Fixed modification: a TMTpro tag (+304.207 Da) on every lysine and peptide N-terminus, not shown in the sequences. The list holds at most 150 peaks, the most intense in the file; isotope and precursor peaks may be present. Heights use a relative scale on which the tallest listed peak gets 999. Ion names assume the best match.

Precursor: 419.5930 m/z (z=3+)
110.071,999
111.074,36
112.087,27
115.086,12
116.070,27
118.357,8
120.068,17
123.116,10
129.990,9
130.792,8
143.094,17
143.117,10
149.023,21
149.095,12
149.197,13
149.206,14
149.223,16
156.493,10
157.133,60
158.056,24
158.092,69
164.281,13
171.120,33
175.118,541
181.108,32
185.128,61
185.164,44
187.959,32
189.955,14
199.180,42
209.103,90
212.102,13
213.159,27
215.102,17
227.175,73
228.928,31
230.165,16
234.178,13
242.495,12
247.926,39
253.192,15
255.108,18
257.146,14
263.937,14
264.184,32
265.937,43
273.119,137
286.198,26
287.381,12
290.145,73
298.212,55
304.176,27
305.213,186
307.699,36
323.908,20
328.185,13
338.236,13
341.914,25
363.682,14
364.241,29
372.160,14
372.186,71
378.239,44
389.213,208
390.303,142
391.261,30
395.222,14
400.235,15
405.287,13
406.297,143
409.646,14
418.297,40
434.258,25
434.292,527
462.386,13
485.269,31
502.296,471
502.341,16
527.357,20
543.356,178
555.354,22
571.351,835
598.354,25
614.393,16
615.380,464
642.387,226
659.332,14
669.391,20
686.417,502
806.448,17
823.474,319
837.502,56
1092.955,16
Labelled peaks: no ion series assigned
Leading candidate: not identified
Measured neutral mass: 1255.757 Da

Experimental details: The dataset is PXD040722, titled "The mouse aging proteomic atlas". The sample was prepared from Mus musculus. Sample conditions: strain: C57BL/6J; genotype: wild type; mixed in run: ages 6, 15, 24 and 30 months. Proteolysis: trypsin. What were the spectra measured on? Orbitrap Fusion Lumos.